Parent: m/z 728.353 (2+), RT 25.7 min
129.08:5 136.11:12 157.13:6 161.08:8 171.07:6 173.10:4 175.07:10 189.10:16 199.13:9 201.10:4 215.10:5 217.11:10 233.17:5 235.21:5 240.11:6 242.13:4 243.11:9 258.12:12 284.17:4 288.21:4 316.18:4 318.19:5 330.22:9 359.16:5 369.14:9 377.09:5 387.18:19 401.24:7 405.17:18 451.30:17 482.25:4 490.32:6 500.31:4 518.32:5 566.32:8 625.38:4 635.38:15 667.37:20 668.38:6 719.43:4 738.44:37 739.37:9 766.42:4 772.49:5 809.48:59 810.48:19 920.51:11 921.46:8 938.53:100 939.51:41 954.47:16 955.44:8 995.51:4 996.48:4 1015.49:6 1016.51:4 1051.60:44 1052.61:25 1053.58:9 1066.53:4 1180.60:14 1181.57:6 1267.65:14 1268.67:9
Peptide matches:
- TSSEIEAATDYIR, 99%
Modifications: none | Formula: C61H98N16O25 | Matched intensity: 74% | From protein: Glutamine--fructose-6-phosphate aminotransferase [isomerizing] (Nmar_0323, A9A435)
What each peak is:
136.11  immonium Y
157.13  y1-H2O
161.08  a2
171.07  b2-H2O
175.07  y1
189.10  b2
258.12  b3-H2O
288.21  y2
387.18  b4-H2O
405.17  b4
451.30  y3
490.32  a5
500.31  b5-H2O
518.32  b5
566.32  y4
625.38  y11-H2O(2+)
667.37  y5
668.38  y5 M+1
719.43  p-H2O(2+)
738.44  y6
739.37  y6 M+1
809.48  y7
810.48  y7 M+1
920.51  y8-H2O
938.53  y8
939.51  y8 M+1
1051.60  y9
1052.61  y9 M+1
1180.60  y10
1181.57  y10 M+1
1267.65  y11
1268.67  y11 M+1

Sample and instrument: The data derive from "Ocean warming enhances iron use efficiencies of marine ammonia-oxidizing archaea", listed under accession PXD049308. In terms of species, the sample is from Nitrosopumilus maritimus SCM1. Experimental condition: strain: SCM1; material: whole cells; medium: trace metal clean medium with 1 mM ammonia. Proteolysis: trypsin. The data come from Orbitrap Fusion. Low-resolution MS/MS; allow 0.5 m/z on fragment masses.